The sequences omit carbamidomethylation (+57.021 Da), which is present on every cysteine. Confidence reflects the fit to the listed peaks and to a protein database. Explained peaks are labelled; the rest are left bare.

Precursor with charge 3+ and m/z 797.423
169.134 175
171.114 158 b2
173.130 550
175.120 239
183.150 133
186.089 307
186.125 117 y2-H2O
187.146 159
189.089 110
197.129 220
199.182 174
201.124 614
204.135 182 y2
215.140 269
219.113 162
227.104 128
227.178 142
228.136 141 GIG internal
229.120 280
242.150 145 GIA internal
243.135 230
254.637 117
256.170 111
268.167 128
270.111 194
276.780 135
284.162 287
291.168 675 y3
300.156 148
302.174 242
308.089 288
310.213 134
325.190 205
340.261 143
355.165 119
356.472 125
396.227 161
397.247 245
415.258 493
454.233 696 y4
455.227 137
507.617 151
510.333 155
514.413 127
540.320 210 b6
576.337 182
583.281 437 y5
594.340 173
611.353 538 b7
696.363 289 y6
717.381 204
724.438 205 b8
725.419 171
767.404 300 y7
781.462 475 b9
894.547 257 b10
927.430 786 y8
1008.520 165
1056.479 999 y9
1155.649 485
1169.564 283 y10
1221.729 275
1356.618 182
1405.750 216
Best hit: IGIAGQALGIGQAALECALEYSGK (prob. 99%)
Share of listed intensity explained: 41%
From protein: Short-chain specific acyl-CoA dehydrogenase, mitochondrial (IscW_ISCW002863, B7P7P2)
Location: 270-293
Taxon: Ixodes scapularis
Precursor neutral mass: 2389.247 Da
Stretches of unproven order: I1-G2, I3-Q6, G11-A14, G23-K24

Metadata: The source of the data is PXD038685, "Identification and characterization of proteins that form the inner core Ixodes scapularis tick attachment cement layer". Species listed for the study: Ixodes scapularis and Oryctolagus cuniculus. Laser-captured cement from skin cryosections extracted in urea buffer, reduced (TCEP), alkylated (iodoacetamide), trypsin-digested in solution; nanoflow reversed-phase C18 LC-MS/MS on Easy NanoLC II with Q Exactive, searched against tick and rabbit proteins. Sample details: extract: urea protein extract, trypsin digest. Digestion enzyme: trypsin. These spectra were measured on Q Exactive HF.